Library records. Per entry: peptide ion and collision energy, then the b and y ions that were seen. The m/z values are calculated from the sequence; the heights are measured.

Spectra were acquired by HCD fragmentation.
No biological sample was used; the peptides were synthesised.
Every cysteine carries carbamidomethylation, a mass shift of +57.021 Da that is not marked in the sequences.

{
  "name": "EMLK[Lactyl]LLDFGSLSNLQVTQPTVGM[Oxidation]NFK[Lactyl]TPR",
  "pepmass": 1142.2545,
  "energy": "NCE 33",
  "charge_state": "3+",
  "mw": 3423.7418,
  "peaks": [[175.119, 654, "y(1)"], [261.090, 960, "b(2)"], [272.172, 744, "y(2)"], [373.219, 443, "y(3)"], [374.174, 524, "b(3)"], [573.336, 449, "y(4)"], [574.291, 999, "b(4)"], [687.375, 323, "b(5)"], [720.404, 201, "y(5)"], [817.429, 228, "b(14)^2"]]
}

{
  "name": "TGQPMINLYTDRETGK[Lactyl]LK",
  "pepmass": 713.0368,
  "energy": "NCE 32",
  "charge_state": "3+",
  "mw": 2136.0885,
  "peaks": [[147.113, 112, "y(1)"], [159.076, 348, "b(2)"], [260.197, 75, "y(2)"], [287.135, 292, "b(3)"], [384.188, 23, "b(4)"], [452.267, 5, "y(7)^2"], [460.313, 25, "y(3)"], [515.228, 12, "b(5)"], [517.334, 30, "y(4)"], [560.304, 50, "y(9)^2"], [641.836, 108, "y(10)^2"], [695.843, 9, "b(12)^2"], [698.378, 41, "y(11)^2"], [742.355, 10, "b(7)"], [747.425, 6, "y(6)"], [755.399, 159, "y(12)^2"], [810.888, 2, "b(14)^2"], [811.941, 167, "y(13)^2"], [877.461, 100, "y(14)^2"], [903.526, 81, "y(7)"], [925.988, 999, "y(15)^2"], [939.457, 3, "b(16)^2"], [1018.528, 20, "y(17)^2"], [1119.600, 26, "y(9)"], [1234.577, 16, "b(11)"], [1282.664, 44, "y(10)"], [1395.748, 20, "y(11)"], [1509.791, 21, "y(12)"], [1622.875, 2, "y(13)"]]
}

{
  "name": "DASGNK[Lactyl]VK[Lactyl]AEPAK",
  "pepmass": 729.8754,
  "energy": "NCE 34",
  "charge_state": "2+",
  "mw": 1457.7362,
  "peaks": [[147.113, 163, "y(1)"], [187.071, 250, "b(2)"], [218.150, 105, "y(2)"], [274.103, 64, "b(3)"], [315.203, 999, "y(3)"], [331.125, 17, "b(4)"], [407.737, 6, "y(7)^2"], [444.245, 180, "y(4)"], [445.168, 70, "b(5)"], [507.795, 42, "y(8)^2"], [515.282, 345, "y(5)"], [564.817, 21, "y(9)^2"], [593.327, 3, "y(10)^2"], [636.843, 12, "y(11)^2"], [645.284, 151, "b(6)"], [715.398, 728, "y(6)"], [744.352, 41, "b(7)"], [814.467, 652, "y(7)"], [944.468, 21, "b(8)"], [1014.583, 260, "y(8)"], [1128.626, 112, "y(9)"], [1144.548, 7, "b(10)"], [1185.647, 191, "y(10)"], [1272.679, 104, "y(11)"]]
}

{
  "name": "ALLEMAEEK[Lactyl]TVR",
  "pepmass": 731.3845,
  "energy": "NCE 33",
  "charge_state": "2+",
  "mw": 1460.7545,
  "peaks": [[175.119, 263, "y(1)"], [185.128, 616, "b(2)"], [274.187, 94, "y(2)"], [298.213, 248, "b(3)"], [375.235, 153, "y(3)"], [417.222, 18, "y(6)^2"], [427.255, 125, "b(4)"], [518.261, 24, "y(8)^2"], [575.351, 218, "y(4)"], [629.333, 18, "b(6)"], [704.394, 318, "y(5)"], [833.436, 523, "y(6)"], [904.473, 946, "y(7)"], [1035.514, 999, "y(8)"], [1164.557, 729, "y(9)"], [1277.641, 327, "y(10)"]]
}

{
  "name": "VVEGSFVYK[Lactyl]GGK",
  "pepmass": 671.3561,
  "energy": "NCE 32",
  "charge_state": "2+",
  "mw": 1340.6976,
  "peaks": [[147.113, 158, "y(1)"], [199.144, 999, "b(2)"], [204.134, 109, "y(2)"], [261.156, 398, "y(3)"], [328.187, 102, "b(3)"], [362.205, 22, "y(6)^2"], [385.208, 14, "b(4)"], [435.740, 2, "y(7)^2"], [461.272, 525, "y(4)"], [472.240, 40, "b(5)"], [507.766, 21, "y(9)^2"], [572.288, 17, "y(10)^2"], [621.822, 8, "y(11)^2"], [624.335, 733, "y(5)"], [723.404, 418, "y(6)"], [870.472, 256, "y(7)"], [957.504, 121, "y(8)"], [1014.525, 477, "y(9)"], [1143.568, 879, "y(10)"], [1242.636, 74, "y(11)"]]
}

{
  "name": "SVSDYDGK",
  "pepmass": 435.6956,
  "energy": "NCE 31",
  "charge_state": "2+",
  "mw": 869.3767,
  "peaks": [[147.113, 127, "y(1)"], [187.108, 360, "b(2)"], [204.134, 296, "y(2)"], [274.140, 16, "b(3)"], [319.161, 139, "y(3)"], [342.645, 12, "y(6)^2"], [482.225, 255, "y(4)"], [552.230, 6, "b(5)"], [597.251, 89, "y(5)"], [684.284, 999, "y(6)"], [724.278, 1, "b(7)"], [783.352, 16, "y(7)"]]
}

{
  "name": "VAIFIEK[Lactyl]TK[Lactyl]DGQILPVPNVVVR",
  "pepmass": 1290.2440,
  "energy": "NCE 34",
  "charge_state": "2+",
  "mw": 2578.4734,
  "peaks": [[171.113, 48, "b(2)"], [175.119, 241, "y(1)"], [274.187, 72, "y(2)"], [284.197, 188, "b(3)"], [373.256, 99, "y(3)"], [431.265, 143, "b(4)"], [472.324, 39, "y(4)"], [544.349, 49, "b(5)"], [683.420, 847, "y(6)"], [782.488, 43, "y(7)"], [873.508, 79, "b(7)"], [879.541, 999, "y(8)"], [992.625, 361, "y(9)"], [1105.709, 136, "y(10)"], [1233.768, 56, "y(11)"], [1290.789, 211, "y(12)"], [1405.816, 143, "y(13)"], [1605.932, 118, "y(14)"], [1706.980, 60, "y(15)"]]
}

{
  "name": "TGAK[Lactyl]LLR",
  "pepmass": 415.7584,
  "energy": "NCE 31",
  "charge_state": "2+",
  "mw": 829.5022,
  "peaks": [[159.076, 999, "b(2)"], [175.119, 513, "y(1)"], [230.114, 177, "b(3)"], [272.160, 116, "b(5)^2"], [288.203, 432, "y(2)"], [301.205, 264, "y(4)^2"], [336.724, 254, "y(5)^2"], [365.235, 218, "y(6)^2"], [401.287, 813, "y(3)"], [430.230, 138, "b(4)"], [543.314, 49, "b(5)"], [601.403, 897, "y(4)"], [656.398, 8, "b(6)"], [672.440, 873, "y(5)"], [729.462, 942, "y(6)"]]
}

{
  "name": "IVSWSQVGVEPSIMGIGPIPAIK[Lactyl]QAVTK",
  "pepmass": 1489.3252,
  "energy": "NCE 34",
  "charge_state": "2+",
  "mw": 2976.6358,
  "peaks": [[147.113, 59, "y(1)"], [213.160, 172, "b(2)"], [248.160, 108, "y(2)"], [300.192, 156, "b(3)"], [347.229, 72, "y(3)"], [418.266, 130, "y(4)"], [486.271, 60, "b(4)"], [546.325, 130, "y(5)"], [573.303, 46, "b(5)"], [701.362, 90, "b(6)"], [746.441, 381, "y(6)"], [800.430, 102, "b(7)"], [857.452, 78, "b(8)"], [859.525, 138, "y(7)"], [1027.615, 999, "y(9)"], [1237.751, 150, "y(11)"], [1294.773, 530, "y(12)"], [1464.878, 76, "y(14)"], [1595.919, 90, "y(15)"], [1893.088, 151, "y(18)"]]
}

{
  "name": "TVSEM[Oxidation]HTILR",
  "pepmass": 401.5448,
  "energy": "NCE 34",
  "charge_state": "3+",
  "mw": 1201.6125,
  "peaks": [[175.119, 999, "y(1)"], [201.123, 294, "b(2)"], [288.155, 107, "b(3)"], [288.203, 91, "y(2)"], [401.287, 446, "y(3)"], [502.335, 114, "y(4)"]]
}

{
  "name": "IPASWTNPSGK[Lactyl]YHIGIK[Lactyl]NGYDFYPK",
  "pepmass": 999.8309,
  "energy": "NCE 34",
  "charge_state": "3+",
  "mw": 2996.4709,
  "peaks": [[147.113, 153, "y(1)"], [211.144, 196, "b(2)"], [244.166, 999, "y(2)"], [282.181, 71, "b(3)"], [369.213, 127, "b(4)"], [407.229, 166, "y(3)"], [554.297, 146, "y(4)"], [555.293, 64, "b(5)"], [669.324, 46, "y(5)"], [756.367, 82, "b(13)^2"], [770.383, 60, "b(7)"], [812.412, 47, "y(13)^2"], [1114.555, 245, "y(18)^2"], [1171.576, 97, "y(19)^2"], [1203.568, 88, "y(9)"], [1211.605, 78, "b(11)"], [1222.100, 101, "y(20)^2"], [1222.598, 192, "b(21)^2"], [1316.652, 57, "y(10)"], [1358.656, 90, "y(22)^2"], [1373.674, 322, "y(11)"], [1374.669, 195, "b(12)"], [1486.758, 146, "y(12)"], [1623.817, 72, "y(13)"]]
}

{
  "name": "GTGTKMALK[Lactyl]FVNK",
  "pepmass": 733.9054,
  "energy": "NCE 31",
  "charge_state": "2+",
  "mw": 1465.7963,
  "peaks": [[147.113, 560, "y(1)"], [159.076, 257, "b(2)"], [216.098, 20, "b(3)"], [261.156, 999, "y(2)"], [317.146, 29, "b(4)"], [360.224, 249, "y(3)"], [380.705, 13, "b(8)^2"], [647.318, 608, "b(7)"], [705.395, 41, "y(12)^2"], [760.402, 16, "b(8)"], [820.493, 124, "y(6)"], [1107.587, 417, "b(10)"], [1206.655, 125, "b(11)"], [1320.698, 41, "b(12)"]]
}